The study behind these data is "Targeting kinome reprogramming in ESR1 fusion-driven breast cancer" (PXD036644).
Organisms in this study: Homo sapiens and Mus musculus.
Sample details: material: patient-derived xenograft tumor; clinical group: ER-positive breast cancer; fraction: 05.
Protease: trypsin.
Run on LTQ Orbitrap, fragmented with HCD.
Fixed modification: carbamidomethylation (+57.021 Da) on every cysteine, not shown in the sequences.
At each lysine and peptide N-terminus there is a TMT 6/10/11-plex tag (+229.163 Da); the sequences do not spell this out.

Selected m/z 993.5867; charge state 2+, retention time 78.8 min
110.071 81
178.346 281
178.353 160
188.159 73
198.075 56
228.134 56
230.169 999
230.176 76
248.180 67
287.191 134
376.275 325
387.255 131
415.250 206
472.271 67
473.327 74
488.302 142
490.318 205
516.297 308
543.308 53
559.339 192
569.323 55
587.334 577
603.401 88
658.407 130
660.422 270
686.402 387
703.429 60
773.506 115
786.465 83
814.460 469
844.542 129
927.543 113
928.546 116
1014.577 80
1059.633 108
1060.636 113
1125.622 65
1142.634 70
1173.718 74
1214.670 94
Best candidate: GQTAVQISQALGLNK (prob. 0.99)
Molecular formula: C81[13C]8H154N22[15N]2O26 | Monoisotopic mass: 1985.1675 Da | Precursor error: -4.4 ppm | Cleavages seen: 14 of 14 | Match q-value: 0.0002 | Protein: Leukocyte elastase inhibitor (Serpinb9, O08797)
Ion assignments:
- 228.134: int VQ
- 230.169: whole tag
- 287.191: b1+
- 376.275: y1+
- 387.255: a2+
- 415.250: b2+
- 488.302: a3+
- 490.318: y2+
- 516.297: b3+
- 559.339: a4+
- 569.323: b4-H2O+
- 587.334: b4+
- 603.401: y3+
- 658.407: a5+
- 660.422: y4+
- 686.402: b5+
- 773.506: y5+
- 786.465: y13++
- 814.460: b6+
- 844.542: y6+
- 927.543: b7+
- 928.546: b7+ iso1
- 1014.577: b8+
- 1059.633: y8+
- 1060.636: y8+ iso1
- 1142.634: b9+